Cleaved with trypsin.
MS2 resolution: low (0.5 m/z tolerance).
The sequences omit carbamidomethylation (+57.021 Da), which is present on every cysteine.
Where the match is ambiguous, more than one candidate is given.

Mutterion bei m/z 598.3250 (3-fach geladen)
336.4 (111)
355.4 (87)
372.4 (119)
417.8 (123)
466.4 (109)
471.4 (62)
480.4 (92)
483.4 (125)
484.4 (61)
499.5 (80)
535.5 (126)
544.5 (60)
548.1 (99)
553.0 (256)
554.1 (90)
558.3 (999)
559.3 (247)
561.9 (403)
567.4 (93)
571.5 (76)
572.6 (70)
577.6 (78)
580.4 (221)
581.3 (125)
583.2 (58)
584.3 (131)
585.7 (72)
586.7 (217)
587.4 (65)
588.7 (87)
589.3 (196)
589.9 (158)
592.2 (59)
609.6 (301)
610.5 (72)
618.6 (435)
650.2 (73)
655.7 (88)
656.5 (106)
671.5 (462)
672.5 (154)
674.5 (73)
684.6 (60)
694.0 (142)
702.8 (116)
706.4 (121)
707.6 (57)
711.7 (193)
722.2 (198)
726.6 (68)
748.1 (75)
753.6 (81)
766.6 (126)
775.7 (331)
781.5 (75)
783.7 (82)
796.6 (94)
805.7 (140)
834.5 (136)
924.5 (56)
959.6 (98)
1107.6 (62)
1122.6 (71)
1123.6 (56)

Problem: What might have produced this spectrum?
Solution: KILQTPDYYLWQPK
Conf.: very high, 99%

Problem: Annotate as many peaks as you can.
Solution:
336.4  y5²⁺
355.4  b3
372.4  y3
417.8  y6²⁺
466.4  b4-NH3
471.4  b8-H2O²⁺
480.4  b8²⁺
483.4  b4
499.5  y7²⁺
553.0  b9-H2O²⁺
558.3  y4
559.3  y4 13C
561.9  b9²⁺
567.4  b5-NH3
584.3  b5
609.6  b10-H2O²⁺
618.6  b10²⁺
671.5  y5
672.5  y5 13C
711.7  b11²⁺
766.6  b12-H2O²⁺
775.7  b12²⁺
796.6  b7
834.5  y6
959.6  b8
1122.6  b9
1123.6  b9 13C

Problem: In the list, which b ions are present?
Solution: b3, b4, b5, b7, b8, b9, b10, b11 and b12.

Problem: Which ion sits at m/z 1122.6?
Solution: The peak at m/z 1122.6 is assigned to b9, which represents the first 9 residues (KILQTPDYY), charge 1+.

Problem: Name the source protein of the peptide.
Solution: Uncharacterized protein (A0A8W8HW99), residues 36 to 49; number of other genes with the same peptide: 1.

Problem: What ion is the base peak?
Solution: Identity of m/z 558.3: y4 - the last 4 residues (WQPK), charge 1+.